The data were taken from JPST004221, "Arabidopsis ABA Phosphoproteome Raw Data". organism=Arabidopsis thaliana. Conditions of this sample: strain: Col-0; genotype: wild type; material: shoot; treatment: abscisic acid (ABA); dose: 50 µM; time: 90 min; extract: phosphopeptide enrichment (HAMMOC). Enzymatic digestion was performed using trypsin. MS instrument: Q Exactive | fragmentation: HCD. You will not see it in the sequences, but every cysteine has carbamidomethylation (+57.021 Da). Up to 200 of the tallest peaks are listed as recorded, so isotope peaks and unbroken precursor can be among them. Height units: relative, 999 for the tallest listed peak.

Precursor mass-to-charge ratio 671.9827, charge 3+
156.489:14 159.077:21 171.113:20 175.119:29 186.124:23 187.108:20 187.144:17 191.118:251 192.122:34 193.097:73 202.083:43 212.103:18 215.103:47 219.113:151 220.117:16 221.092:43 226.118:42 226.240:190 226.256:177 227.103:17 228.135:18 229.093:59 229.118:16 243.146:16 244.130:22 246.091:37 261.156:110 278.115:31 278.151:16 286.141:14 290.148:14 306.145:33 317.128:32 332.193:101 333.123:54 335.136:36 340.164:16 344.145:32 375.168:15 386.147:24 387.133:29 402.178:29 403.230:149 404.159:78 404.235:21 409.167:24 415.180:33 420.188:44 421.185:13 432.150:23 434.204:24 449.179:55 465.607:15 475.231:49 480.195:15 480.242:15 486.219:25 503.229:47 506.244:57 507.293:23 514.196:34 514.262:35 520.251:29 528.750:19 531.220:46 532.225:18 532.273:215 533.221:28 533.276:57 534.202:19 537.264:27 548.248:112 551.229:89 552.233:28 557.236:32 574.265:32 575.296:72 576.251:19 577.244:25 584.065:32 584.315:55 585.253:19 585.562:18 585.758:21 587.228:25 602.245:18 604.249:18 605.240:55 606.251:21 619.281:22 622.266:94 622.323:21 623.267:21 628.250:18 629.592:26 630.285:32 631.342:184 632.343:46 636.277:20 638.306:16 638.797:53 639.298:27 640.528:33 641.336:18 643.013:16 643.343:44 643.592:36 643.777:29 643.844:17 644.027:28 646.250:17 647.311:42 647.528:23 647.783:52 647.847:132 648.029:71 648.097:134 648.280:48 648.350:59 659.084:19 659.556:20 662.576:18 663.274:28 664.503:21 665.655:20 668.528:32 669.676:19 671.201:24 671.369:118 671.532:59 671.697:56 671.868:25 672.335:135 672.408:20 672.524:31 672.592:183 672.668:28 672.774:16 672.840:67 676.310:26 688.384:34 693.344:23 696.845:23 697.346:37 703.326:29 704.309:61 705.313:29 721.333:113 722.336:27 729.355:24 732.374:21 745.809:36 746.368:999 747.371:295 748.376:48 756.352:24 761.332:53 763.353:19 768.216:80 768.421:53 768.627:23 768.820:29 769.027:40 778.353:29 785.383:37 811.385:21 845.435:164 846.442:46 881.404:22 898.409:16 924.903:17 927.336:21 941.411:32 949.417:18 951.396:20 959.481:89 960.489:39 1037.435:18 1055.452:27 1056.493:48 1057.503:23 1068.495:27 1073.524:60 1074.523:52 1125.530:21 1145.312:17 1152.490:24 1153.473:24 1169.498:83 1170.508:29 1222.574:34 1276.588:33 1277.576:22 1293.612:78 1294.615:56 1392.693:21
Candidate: AFSNMAVGYNNVDVEAANK
How sure: 0.99
Calculated mass: 2012.9262 Da
Precursor error: +0.0 ppm
Matched intensity: 57%
Bond coverage: 16 of 18
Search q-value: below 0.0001
Neutral mass: 2012.926 Da
Fragment annotation: 171.113 AV internal; 187.108 VD-CO internal; 191.118 a2; 192.122 a2 isotope; 193.097 GY-CO internal; 202.083 SN internal; 215.103 VD internal; 219.113 b2; 220.117 b2 isotope; 221.092 GY internal; 228.135 AVG internal; 229.093 NN internal; 229.118 VE internal; 243.146 y2-H2O; 244.130 y2-NH3; 246.091 NM internal; 261.156 y2; 278.115 YN internal; 278.151 a3; 306.145 b3; 317.128 NMA internal; 332.193 y3; 333.123 SNM internal; 335.136 GYN internal; 344.145 DVE internal; 402.178 b4-H2O; 403.230 y4; 404.159 SNMA internal; 404.235 y4 isotope; 415.180 DVEA internal; 420.188 b4; 434.204 VGYN internal; 449.179 GYNN internal; 480.195 FSNM internal; 480.242 y9^2+; 514.262 y5-H2O; 528.750 y10-NH3^2+; 532.273 y5; 533.221 b5-H2O; 533.276 y5 isotope; 534.202 b5-NH3; 537.264 y10^2+; 551.229 b5; 552.233 b5 isotope; 604.249 b6-H2O; 605.240 b6-NH3; 622.266 b6; 623.267 b6 isotope; 631.342 y6; 632.343 y6 isotope; 638.306 y12-H2O^2+; 638.797 y12-NH3^2+; 639.298 y12-NH3^2+ isotope; 647.311 y12^2+; 693.344 a7; 696.845 y13^2+; 697.346 y13^2+ isotope; 703.326 b7-H2O; 704.309 b7-NH3; 705.313 b7-NH3 isotope; 721.333 b7; 722.336 b7 isotope; 746.368 y7; 747.371 y7 isotope; 748.376 y7 2nd isotope; 761.332 b8-NH3; 778.353 b8; 845.435 y8; 846.442 y8 isotope; 941.411 b9; 959.481 y9; 960.489 y9 isotope; 1055.452 b10; 1056.493 y10-NH3; 1057.503 y10-NH3 isotope; 1073.524 y10; 1074.523 y10 isotope; 1169.498 b11; 1170.508 b11 isotope; 1276.588 y12-NH3; 1293.612 y12; 1294.615 y12 isotope